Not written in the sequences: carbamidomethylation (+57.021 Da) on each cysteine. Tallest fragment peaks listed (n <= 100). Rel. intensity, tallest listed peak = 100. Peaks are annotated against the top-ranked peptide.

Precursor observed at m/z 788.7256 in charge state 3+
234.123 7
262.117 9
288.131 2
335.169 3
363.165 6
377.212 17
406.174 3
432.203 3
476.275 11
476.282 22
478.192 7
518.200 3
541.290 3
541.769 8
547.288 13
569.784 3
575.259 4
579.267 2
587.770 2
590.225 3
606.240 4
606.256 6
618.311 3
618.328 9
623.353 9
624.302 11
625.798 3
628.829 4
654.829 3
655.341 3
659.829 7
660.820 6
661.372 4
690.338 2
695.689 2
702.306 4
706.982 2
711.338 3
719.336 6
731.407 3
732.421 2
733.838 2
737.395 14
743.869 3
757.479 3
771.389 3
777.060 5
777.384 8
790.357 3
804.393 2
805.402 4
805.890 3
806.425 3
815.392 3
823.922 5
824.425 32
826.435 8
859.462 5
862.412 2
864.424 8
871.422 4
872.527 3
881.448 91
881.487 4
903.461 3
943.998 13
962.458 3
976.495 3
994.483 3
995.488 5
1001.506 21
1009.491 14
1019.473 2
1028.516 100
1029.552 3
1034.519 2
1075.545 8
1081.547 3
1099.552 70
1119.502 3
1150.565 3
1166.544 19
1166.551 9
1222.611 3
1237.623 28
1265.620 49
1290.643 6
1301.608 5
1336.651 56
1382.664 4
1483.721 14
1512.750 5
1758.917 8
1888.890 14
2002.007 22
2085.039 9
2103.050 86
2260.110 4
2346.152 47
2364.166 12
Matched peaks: -
Top candidate: unidentified
Observed mass: 2363.155 Da

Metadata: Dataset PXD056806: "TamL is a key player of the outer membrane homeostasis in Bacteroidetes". Derived from Flavobacterium johnsoniae. Sample conditions: medium: CYE medium. The protein sample was treated with trypsin for digestion. Instrument for these spectra: timsTOF Pro.